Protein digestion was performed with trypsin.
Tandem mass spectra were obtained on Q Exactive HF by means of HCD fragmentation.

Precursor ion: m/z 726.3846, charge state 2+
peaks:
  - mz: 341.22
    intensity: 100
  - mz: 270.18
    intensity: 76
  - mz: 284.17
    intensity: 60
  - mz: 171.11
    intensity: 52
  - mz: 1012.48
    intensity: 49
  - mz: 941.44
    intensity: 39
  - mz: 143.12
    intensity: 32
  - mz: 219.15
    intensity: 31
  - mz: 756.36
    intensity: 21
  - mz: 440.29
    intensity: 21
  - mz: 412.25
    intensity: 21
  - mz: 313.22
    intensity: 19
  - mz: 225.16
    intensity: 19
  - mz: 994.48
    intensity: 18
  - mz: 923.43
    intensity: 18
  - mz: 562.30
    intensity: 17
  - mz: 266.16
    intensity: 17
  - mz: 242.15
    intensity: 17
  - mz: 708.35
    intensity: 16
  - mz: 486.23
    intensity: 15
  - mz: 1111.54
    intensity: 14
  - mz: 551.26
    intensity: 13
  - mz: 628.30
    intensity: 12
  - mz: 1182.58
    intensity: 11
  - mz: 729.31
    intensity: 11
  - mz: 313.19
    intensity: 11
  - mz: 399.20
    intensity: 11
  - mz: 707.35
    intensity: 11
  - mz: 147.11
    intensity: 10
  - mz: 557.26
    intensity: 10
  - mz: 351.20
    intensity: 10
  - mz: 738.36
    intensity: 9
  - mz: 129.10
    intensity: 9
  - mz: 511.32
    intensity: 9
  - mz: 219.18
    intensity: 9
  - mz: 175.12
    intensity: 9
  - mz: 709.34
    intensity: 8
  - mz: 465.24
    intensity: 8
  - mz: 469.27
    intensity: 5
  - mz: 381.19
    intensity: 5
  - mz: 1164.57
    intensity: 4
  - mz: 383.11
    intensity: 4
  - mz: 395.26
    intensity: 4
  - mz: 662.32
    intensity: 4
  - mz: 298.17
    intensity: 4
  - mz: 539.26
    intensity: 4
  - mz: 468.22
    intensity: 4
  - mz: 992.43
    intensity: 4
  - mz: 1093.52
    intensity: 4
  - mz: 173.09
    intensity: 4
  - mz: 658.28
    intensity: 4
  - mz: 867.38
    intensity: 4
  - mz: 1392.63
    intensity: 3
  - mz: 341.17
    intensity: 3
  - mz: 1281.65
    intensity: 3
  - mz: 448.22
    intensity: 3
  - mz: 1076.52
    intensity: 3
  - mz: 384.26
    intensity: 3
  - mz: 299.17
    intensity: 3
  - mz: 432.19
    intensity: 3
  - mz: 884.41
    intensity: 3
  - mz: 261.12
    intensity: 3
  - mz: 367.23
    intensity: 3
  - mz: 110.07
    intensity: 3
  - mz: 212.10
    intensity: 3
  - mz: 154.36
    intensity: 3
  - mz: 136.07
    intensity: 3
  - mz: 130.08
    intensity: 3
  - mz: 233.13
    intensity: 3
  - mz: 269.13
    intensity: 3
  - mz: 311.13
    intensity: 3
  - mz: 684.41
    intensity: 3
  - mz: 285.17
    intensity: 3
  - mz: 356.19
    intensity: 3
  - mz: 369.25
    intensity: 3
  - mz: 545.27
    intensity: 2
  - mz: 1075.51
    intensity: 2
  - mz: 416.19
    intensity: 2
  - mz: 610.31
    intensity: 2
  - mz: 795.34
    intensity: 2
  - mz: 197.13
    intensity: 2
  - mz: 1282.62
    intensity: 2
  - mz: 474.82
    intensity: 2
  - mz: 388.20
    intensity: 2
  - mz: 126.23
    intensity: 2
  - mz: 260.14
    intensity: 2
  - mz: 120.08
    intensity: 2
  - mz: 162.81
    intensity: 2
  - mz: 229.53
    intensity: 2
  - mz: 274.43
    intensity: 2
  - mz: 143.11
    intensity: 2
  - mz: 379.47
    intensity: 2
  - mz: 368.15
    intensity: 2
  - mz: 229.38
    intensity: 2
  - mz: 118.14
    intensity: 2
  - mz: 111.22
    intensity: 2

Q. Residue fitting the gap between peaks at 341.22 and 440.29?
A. The distance between the peaks is 99.07, which fits the residue mass of valine (V), 99.07.

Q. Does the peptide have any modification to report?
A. Yes, report deamidation on N14.

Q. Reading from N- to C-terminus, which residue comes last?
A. Lysine, i.e. K.

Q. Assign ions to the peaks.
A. 341.22 [b4], 270.18 [b3], 284.17 [y2], 171.11 [b2], 1012.48 [y11], 941.44 [y10], 143.12 [a2], 756.36 [y8], 440.29 [b5], 313.22 [a4], 994.48 [y11-H2O], 923.43 [y10-H2O], 266.16 [y2-H2O], 242.15 [int. AVA], 486.23 [y4], 1111.54 [y12], 628.30 [y6], 1182.58 [y13], 399.20 [y3], 147.11 [y1], 557.26 [y5], 738.36 [y8-H2O], 129.10 [y1-H2O], 511.32 [b6], 381.19 [y3-H2O], 1164.57 [y13-H2O], 539.26 [y5-H2O], 468.22 [y4-H2O], 1093.52 [y12-H2O], 867.38 [y9-NH3], 1281.65 [y14], 299.17 [int. AVAG], 884.41 [y9], 110.07 [imm. H], 130.08 [y1-NH3], 356.19 [int. VAGQ], 369.25 [int. VVAV], 610.31 [y6-H2O]

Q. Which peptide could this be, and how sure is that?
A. AVVAVAGQGAAASN[+0.9840]HK
Certainty: 99%

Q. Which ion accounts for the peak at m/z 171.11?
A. Peak at m/z 171.11, assigned b2: the first 2 residues (AV), charge 1+.

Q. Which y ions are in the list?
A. y1, y2, y3, y4, y5, y6, y8, y9, y10, y11, y12, y13 and y14.

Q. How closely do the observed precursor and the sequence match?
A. Error +1.2 ppm vs. calculated m/z 726.3837.

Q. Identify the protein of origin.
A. AT02348p (UQCR-C2, Q9VV75), residues 256 to 271.